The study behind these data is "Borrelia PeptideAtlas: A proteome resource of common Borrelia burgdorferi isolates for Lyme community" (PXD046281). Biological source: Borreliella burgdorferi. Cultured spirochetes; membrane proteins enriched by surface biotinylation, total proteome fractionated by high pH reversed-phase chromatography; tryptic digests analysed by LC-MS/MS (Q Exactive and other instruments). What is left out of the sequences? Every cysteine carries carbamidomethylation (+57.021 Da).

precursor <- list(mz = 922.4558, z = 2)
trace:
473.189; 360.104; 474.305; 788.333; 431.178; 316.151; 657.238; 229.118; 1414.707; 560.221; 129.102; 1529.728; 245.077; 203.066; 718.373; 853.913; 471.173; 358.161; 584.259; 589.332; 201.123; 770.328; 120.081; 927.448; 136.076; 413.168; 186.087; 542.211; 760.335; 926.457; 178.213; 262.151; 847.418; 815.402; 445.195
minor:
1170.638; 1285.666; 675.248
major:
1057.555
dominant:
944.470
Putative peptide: unassigned